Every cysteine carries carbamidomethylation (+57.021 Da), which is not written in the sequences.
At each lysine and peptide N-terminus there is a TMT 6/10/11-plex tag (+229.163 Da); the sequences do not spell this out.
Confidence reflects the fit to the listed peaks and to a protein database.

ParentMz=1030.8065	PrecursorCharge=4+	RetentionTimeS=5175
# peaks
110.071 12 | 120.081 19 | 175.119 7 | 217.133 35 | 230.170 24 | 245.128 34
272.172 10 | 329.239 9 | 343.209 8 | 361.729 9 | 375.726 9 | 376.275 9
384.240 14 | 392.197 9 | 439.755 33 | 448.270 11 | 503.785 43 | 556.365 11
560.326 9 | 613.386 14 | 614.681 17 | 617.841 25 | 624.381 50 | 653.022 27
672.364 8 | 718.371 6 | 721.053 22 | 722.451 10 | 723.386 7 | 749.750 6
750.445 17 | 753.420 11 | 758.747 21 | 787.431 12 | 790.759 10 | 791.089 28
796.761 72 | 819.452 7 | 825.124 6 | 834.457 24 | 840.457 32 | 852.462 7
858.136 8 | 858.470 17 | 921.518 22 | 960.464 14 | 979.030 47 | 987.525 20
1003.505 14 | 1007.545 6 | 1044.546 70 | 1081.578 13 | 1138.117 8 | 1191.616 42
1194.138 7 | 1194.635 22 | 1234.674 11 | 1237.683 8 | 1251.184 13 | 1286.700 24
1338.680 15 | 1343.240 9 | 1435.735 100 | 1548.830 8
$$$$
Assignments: 110.07 [Imm-H], 120.08 [Imm-F], 175.12 [y1], 217.13 [int PF-CO], 230.17 [tag ion], 245.13 [int PF], 272.17 [y2], 329.24 [b1], 343.21 [y3], 375.73 [b5++], 392.20 [int PFF], 439.76 [b6++], 503.79 [b7++], 556.37 [b3], 560.33 [b8++], 613.39 [b4], 614.68 [b12+++], 617.84 [b9++], 624.38 [y6], 653.02 [b13+++], 718.37 [y13++], 721.05 [b15+++], 722.45 [a5], 723.39 [int DSYK], 750.45 [b5], 753.42 [y7], 758.75 [b16+++], 796.76 [b17+++], 834.46 [b18+++], 840.46 [y8], 858.14 [b19+++], 858.47 [b19+++ M+1], 921.52 [b12++], 979.03 [b13++], 987.53 [y9], 1007.55 [b14++], 1044.55 [y10], 1081.58 [y27+++], 1191.62 [y11], 1194.64 [b17++], 1234.67 [b9], 1251.18 [b18++], 1286.70 [b19++], 1338.68 [y12], 1343.24 [b20++], 1435.74 [y13], 1548.83 [y14]
Candidates, best first:
1) VVQGHQQLDSYKN[Deamidated]GFLNLALPFFGFSEPLAAPR (98%)
Mods: deamidation on N13 | Formula: C187[13C]8H293N45[15N]2O51 | Calculated monoisotopic mass: 4119.1988 Da | Precursor mass error: -0.5 ppm | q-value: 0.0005 | Protein's organism: Mus musculus | Measured neutral mass: 4119.197 Da

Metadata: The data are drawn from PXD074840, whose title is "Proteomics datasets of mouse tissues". Derived from Mus musculus. Sample conditions: strain: C57BL/6N; sex: male and female mixed in TMT set. Enzyme used for proteolysis: trypsin. The instrument was Orbitrap Exploris 240, and the fragmentation method was HCD.